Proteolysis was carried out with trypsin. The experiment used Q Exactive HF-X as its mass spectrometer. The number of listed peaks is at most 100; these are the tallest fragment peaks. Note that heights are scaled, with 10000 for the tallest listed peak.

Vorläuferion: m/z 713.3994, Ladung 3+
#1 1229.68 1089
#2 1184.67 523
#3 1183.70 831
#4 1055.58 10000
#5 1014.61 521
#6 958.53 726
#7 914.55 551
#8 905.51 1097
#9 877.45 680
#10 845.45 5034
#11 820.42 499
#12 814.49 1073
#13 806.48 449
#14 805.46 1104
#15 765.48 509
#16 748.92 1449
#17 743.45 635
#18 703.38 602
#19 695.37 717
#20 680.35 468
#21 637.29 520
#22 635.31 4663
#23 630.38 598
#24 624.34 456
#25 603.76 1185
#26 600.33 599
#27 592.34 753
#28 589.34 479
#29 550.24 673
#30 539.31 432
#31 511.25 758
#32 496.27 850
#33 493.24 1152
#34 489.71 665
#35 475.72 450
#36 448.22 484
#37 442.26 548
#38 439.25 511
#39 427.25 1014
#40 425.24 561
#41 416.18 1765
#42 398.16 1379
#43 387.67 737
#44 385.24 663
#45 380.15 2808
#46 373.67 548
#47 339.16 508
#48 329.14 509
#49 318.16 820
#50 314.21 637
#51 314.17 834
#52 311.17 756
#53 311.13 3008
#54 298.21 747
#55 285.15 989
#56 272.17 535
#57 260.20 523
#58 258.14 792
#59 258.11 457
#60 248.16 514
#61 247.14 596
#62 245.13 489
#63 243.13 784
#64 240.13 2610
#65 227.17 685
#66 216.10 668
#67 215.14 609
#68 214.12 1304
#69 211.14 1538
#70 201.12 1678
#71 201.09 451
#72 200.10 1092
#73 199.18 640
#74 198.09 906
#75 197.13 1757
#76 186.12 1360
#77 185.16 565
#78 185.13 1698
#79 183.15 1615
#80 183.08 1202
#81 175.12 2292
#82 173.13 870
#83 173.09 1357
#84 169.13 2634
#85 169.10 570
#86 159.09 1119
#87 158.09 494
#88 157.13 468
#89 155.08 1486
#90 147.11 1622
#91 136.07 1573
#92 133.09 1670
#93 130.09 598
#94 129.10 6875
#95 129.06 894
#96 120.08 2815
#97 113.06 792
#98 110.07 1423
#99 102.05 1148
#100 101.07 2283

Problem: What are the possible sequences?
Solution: EAQSLLALEKPLPLPAYER
Estimated probability: 99%

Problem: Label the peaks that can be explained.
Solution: 101.07 -> immonium Q, 102.05 -> a1, 136.07 -> immonium Y, 158.09 -> y1-NH3, 173.09 -> a2, 175.12 -> y1, 183.08 -> b2-H2O, 201.09 -> b2, 298.21 -> internal-LLA, 311.13 -> b3-H2O, 314.17 -> internal-ALE, 314.21 -> internal-SLL, 318.16 -> y5++, 329.14 -> b3, 385.24 -> internal-SLLA, 398.16 -> b4-H2O, 416.18 -> b4, 427.25 -> internal-LALE, 442.26 -> internal-QSLL, 511.25 -> b5-H2O, 592.34 -> y10++, 624.34 -> b6-H2O, 635.31 -> y5, 695.37 -> b7-H2O, 743.45 -> b14-H2O++, 748.92 -> y13++, 805.46 -> y14++, 845.45 -> y7, 905.51 -> y16++, 958.53 -> y8, 1055.58 -> y9, 1183.70 -> y10

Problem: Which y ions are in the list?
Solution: y1, y5, y7, y8, y9, y10, y13, y14 and y16.